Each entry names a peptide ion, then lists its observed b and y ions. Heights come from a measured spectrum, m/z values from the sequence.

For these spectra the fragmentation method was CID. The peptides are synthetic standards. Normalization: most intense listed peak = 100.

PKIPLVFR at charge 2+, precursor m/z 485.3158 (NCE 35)
744.48 (38.0) [y6]
631.39 (100.0) [y5]
436.29 (4.0) [b4]
421.26 (1.0) [y3]
339.24 (55.0) [b3]
322.19 (4.0) [y2]
226.15 (32.0) [b2]

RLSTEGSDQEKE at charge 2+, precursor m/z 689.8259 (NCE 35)
1231.59 (3.0) [b11]
1222.54 (5.0) [y11]
1109.46 (3.0) [y10]
1103.50 (100.0) [b10]
1022.43 (4.0) [y9]
974.45 (39.0) [b9]
921.38 (1.0) [y8]
846.40 (66.0) [b8]
792.34 (9.0) [y7]
735.32 (1.0) [y6]
731.37 (14.0) [b7]
648.28 (1.0) [y5]
644.34 (8.0) [b6]
616.30 (7.0) [b11(2+)]
611.78 (22.0) [y11(2+)]
587.31 (26.0) [b5]
552.25 (5.0) [b10(2+)]
533.26 (14.0) [y4]
458.27 (5.0) [b4]
405.20 (2.0) [y3]
357.22 (6.0) [b3]
276.16 (13.0) [y2]
270.19 (4.0) [b2]

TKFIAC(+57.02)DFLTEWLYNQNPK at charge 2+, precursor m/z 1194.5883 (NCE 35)
1902.91 (7.0) [b15]
1898.87 (40.0) [y15]
1827.84 (37.0) [y14]
1788.87 (22.0) [b14]
1667.81 (30.0) [y13]
1625.80 (41.0) [b13]
1552.78 (60.0) [y12]
1512.72 (28.0) [b12]
1405.71 (47.0) [y11]
1326.64 (44.0) [b11]
1292.63 (100.0) [y10]
1197.60 (2.0) [b10]
1144.06 (2.0) [y18(2+)]
1121.54 (2.0) [b18(2+)]
1096.55 (48.0) [b9]
1080.02 (7.0) [y17(2+)]
1073.01 (3.0) [b17(2+)]
1062.54 (95.0) [y8]
1015.99 (3.0) [b16(2+)]
1006.48 (4.0) [y16(2+)]
983.47 (19.0) [b8]
951.96 (1.0) [b15(2+)]
949.94 (3.0) [y15(2+)]
914.42 (3.0) [y14(2+)]
894.94 (1.0) [b14(2+)]
876.46 (48.0) [y7]
836.40 (32.0) [b7]
834.41 (2.0) [y13(2+)]
763.37 (54.0) [y6]
756.86 (1.0) [b12(2+)]
721.37 (10.0) [b6]
703.36 (3.0) [y11(2+)]
600.31 (27.0) [y5]
599.30 (1.0) [b10(2+)]
561.34 (12.0) [b5]
548.78 (2.0) [b9(2+)]
490.30 (13.0) [b4]
486.27 (6.0) [y4]
377.22 (4.0) [b3]
358.21 (4.0) [y3]

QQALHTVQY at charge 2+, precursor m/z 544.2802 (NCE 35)
906.48 (5.0) [b8]
831.44 (12.0) [y7]
778.42 (32.0) [b7]
760.40 (20.0) [y6]
679.35 (3.0) [b6]
647.31 (10.0) [y5]
578.30 (4.0) [b5]
510.26 (5.0) [y4]
453.74 (100.0) [b8(2+)]
441.25 (1.0) [b4]
409.21 (4.0) [y3]
389.71 (6.0) [b7(2+)]
380.70 (14.0) [y6(2+)]
310.14 (38.0) [y2]
257.12 (4.0) [b2]
182.08 (25.0) [y1]

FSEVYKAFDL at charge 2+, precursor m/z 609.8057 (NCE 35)
1087.51 (21.0) [b9]
1071.54 (7.0) [y9]
984.50 (40.0) [y8]
972.48 (43.0) [b8]
855.46 (41.0) [y7]
825.41 (14.0) [b7]
756.39 (100.0) [y6]
754.38 (9.0) [b6]
626.28 (11.0) [b5]
593.33 (30.0) [y5]
544.26 (52.0) [b9(2+)]
536.27 (6.0) [y9(2+)]
492.76 (4.0) [y8(2+)]
486.74 (1.0) [b8(2+)]
465.23 (7.0) [y4]
463.22 (40.0) [b4]
428.23 (3.0) [y7(2+)]
394.20 (5.0) [y3]
364.15 (22.0) [b3]
247.13 (27.0) [y2]
235.11 (21.0) [b2]

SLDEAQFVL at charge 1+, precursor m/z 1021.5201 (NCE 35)
890.43 (100.0) [b8]
791.36 (40.0) [b7]
644.29 (11.0) [b6]
577.33 (1.0) [y5]
516.23 (3.0) [b5]
506.30 (3.0) [y4]
445.19 (1.0) [b4]
316.15 (2.0) [b3]

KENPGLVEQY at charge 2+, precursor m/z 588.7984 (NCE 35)
995.52 (23.0) [b9]
919.45 (5.0) [y8]
867.46 (26.0) [b8]
805.41 (49.0) [y7]
738.41 (100.0) [b7]
708.36 (2.0) [y6]
651.33 (4.0) [y5]
639.35 (51.0) [b6]
538.25 (30.0) [y4]
526.26 (6.0) [b5]
498.26 (35.0) [b9(2+)]
469.24 (1.0) [b4]
439.18 (30.0) [y3]
434.23 (6.0) [b8(2+)]
372.19 (29.0) [b3]
369.71 (1.0) [b7(2+)]
310.14 (14.0) [y2]
258.14 (6.0) [b2]
182.08 (8.0) [y1]

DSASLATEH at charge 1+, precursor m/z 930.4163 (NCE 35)
815.39 (100.0) [y8]
775.35 (32.5) [b8]
728.36 (30.1) [y7]
657.32 (33.7) [y6]
646.30 (18.1) [b7]
570.29 (30.1) [y5]
545.26 (19.3) [b6]
457.20 (43.4) [y4]
386.17 (41.0) [y3]
361.14 (2.4) [b4]
285.12 (10.8) [y2]
274.10 (1.2) [b3]

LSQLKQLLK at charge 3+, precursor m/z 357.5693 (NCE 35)
811.50 (1.0) [b7]
501.34 (3.0) [y4]
479.31 (100.0) [y8(2+)]
442.27 (1.0) [b4]
435.79 (10.0) [y7(2+)]
406.26 (1.0) [b7(2+)]
373.28 (2.0) [y3]
371.76 (4.0) [y6(2+)]
349.71 (3.0) [b6(2+)]
329.18 (2.0) [b3]
315.22 (1.0) [y5(2+)]
260.20 (1.0) [y2]
201.12 (4.0) [b2]
147.11 (3.0) [y1]